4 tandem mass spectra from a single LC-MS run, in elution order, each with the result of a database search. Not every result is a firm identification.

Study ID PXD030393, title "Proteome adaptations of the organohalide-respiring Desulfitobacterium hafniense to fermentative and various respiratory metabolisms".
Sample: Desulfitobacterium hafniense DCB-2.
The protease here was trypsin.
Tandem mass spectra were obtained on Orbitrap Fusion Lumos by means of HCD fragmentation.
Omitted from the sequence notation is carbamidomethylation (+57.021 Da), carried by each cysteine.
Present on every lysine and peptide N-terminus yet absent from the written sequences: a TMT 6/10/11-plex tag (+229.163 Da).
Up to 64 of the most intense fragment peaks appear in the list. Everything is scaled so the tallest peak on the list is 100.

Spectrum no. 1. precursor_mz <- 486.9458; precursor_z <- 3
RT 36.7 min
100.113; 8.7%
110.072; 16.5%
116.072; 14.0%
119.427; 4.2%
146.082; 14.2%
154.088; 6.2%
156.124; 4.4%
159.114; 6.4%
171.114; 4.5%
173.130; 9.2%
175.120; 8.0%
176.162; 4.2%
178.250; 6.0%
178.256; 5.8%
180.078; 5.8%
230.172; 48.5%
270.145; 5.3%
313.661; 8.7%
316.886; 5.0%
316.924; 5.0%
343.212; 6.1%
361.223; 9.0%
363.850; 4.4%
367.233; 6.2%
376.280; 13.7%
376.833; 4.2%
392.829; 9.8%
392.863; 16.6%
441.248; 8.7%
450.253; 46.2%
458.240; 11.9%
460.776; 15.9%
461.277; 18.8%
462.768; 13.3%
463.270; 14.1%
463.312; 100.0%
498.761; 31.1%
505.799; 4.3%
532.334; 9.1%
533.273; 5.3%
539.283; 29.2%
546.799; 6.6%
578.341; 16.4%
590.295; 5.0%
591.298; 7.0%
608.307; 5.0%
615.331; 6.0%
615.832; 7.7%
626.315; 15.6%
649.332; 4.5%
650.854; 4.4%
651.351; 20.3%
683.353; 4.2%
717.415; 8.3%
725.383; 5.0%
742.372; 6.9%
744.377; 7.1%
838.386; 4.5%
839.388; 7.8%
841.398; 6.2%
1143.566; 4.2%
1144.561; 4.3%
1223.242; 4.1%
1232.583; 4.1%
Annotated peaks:
y1 376.280
y2 463.312
y3 578.341
y6++ 460.776
y8++ 546.799
b1 367.233
b3 539.283
b3++ 270.145
b4 626.315
b4++ 313.661
b5 725.383
b6++ 441.248
b7++ 498.761
y4-NH3 717.415
b4-H2O 608.307
b8-H2O++ 533.273
int. SVR 343.212
int. DSVR 458.240
imm H 110.072
intact tag 230.172
Candidates, best first:
1. HGDSVRN[+0.9840]SK, confident, 99%

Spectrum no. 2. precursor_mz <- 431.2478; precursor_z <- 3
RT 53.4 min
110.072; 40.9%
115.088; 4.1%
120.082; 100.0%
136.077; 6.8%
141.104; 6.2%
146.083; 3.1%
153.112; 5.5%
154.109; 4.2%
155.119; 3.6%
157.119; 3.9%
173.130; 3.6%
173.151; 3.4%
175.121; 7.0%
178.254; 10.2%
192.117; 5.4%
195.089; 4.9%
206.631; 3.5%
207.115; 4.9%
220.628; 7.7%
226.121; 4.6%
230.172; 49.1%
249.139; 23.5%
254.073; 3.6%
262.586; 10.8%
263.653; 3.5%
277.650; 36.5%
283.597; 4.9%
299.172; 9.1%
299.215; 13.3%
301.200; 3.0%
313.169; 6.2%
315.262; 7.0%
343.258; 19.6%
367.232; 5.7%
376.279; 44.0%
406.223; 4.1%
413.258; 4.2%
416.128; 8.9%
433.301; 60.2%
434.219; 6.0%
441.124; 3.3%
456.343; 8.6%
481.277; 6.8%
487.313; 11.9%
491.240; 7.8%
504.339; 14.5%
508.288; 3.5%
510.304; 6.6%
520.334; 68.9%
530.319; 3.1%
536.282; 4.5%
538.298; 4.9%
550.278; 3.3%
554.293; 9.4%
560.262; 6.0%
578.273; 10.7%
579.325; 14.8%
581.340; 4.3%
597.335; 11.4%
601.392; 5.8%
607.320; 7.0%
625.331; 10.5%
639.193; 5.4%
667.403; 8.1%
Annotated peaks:
y1 376.279
y2 433.301
y3 520.334
y4 667.403
b1++ 192.117
b2++ 220.628
b3++ 249.139
b4 554.293
b4++ 277.650
b5 625.331
b5++ 313.169
b4-H2O 536.282
b5-H2O 607.320
a5 597.335
imm H 110.072
imm F 120.082
intact tag 230.172
Candidates, best first:
1. H[+15.9949]GGGAFSGK, tentative, 60%

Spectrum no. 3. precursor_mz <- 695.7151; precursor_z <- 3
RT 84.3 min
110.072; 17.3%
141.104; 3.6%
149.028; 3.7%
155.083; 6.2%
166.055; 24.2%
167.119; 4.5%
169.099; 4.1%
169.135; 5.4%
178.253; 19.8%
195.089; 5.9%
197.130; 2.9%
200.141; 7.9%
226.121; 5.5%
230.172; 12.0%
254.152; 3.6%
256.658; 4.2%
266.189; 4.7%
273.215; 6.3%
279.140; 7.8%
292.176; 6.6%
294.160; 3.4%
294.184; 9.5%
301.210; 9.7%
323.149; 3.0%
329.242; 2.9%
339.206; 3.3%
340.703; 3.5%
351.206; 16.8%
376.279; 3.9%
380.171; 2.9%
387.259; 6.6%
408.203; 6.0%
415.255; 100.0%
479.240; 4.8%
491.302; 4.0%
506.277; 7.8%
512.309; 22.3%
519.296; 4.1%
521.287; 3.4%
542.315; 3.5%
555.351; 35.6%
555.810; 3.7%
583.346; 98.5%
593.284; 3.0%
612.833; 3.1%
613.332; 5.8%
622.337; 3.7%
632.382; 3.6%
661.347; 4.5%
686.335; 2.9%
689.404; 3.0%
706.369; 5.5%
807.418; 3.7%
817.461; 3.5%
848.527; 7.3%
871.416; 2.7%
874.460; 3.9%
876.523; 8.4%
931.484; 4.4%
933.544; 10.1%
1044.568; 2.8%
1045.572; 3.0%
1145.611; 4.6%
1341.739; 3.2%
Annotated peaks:
y1 166.055
y2 279.140
y6 686.335
y8 871.416
b1 301.210
b2 415.255
b3 512.309
b4 583.346
b7 876.523
b8 933.544
y6-CH4SO 622.337
y8-CH4SO 807.418
y12-CH4SO 1145.611
y14-CH4SO 1341.739
a1 273.215
a2 387.259
a4 555.351
a7 848.527
int. PA-CO 141.104
int. GP 155.083
int. PA 169.099
int. PV-CO 169.135
int. HG 195.089
int. PV 197.130
int. GPA 226.121
int. PVG 254.152
int. HGV 294.160
int. PPV 294.184
int. GQH 323.149
int. GPAL 339.206
int. PPVG 351.206
int. GQHG 380.171
int. HGVN 408.203
int. PAPPVG 519.296
imm H 110.072
intact tag 230.172
Candidates, best first:
1. ANPAPPVGPALGQHGVNIM[+15.9949], confident, 99%

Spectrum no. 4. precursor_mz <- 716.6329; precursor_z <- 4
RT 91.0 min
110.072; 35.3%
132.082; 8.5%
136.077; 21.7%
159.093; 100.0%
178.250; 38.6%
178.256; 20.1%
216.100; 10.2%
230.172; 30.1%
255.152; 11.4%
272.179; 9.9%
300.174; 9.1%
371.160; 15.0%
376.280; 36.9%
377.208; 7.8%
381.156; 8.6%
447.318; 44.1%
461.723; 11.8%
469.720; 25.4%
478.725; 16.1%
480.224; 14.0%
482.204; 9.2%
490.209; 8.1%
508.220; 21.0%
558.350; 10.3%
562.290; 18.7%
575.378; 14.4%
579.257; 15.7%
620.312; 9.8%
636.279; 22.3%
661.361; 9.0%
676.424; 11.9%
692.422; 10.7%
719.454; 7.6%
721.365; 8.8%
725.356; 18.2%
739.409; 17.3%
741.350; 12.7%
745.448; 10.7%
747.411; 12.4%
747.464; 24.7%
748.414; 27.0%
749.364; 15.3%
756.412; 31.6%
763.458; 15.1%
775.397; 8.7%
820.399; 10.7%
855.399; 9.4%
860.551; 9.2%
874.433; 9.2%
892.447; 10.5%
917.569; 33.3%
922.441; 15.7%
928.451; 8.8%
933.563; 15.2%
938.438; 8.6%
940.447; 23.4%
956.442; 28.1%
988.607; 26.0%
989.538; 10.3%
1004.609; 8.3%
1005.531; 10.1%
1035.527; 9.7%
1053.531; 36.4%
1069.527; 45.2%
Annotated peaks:
y1 376.280
y2 447.318
y3 575.378
y4 676.424
y5 747.464
y6 860.551
y7 917.569
y8 988.607
y13++ 748.414
b4 741.350
b5 855.399
b6 956.442
b7 1069.527
y3-NH3 558.350
y13-H2O++ 739.409
b6-H2O 938.438
a6 928.451
int. NT 216.100
int. LW-CO 272.179
int. LW 300.174
int. PGTD 371.160
int. DHAG 381.156
int. PGTDH 508.220
int. PGTDHA 579.257
imm H 110.072
imm Y 136.077
imm W 159.093
intact tag 230.172
Candidates, best first:
1. M[+31.9898]QGYNTLWLPGTDHAGIATQAK, fairly confident, 85%